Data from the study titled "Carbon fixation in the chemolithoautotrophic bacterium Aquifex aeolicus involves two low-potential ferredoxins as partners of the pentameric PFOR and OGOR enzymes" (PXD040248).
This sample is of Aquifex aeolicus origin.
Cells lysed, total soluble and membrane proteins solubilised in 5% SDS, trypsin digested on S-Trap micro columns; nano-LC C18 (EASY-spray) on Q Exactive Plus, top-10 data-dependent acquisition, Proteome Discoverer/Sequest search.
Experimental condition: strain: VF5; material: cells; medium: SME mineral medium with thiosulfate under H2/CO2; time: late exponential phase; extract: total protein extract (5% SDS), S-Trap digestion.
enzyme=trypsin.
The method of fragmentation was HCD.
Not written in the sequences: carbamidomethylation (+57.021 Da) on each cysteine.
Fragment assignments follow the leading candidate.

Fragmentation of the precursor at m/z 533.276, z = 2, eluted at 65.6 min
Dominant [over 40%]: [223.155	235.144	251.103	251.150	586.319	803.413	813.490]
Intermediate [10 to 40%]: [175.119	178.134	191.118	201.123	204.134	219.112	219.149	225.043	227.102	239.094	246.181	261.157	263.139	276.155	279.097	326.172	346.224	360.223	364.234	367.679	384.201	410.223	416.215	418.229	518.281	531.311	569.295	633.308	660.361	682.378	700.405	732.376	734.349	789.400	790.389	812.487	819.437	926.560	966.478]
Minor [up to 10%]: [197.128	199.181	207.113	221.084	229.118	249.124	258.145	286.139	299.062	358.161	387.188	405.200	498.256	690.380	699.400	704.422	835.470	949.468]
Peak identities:
235.14	a2+
258.15	y2-H2O+
263.14	b2+
276.16	y2+
286.14	AVD internal
358.16	DLE internal
387.19	y3-H2O+
405.20	y3+
518.28	y4+
633.31	y5+
732.38	y6+
803.41	y7+
966.48	y8+
ID: VYAVDLEEK
Confidence: 0.99
Mods: none | Molecular formula: C48H76N10O17 | Share of listed intensity explained: 26% | Cleavages seen: 7 of 8 | Organism: Aquifex aeolicus | Measured neutral mass: 1064.537 Da | Order taken from the database: E8-K9
Likely interfering peptide: HIILPEVGGK/2 at m/z 531.82, with y2+ 204.13, b2+ 251.15, y3+ 261.16, y4+ 360.22, b3+ 364.23, y6+ 586.32, y7+ 699.40, y8+ 812.49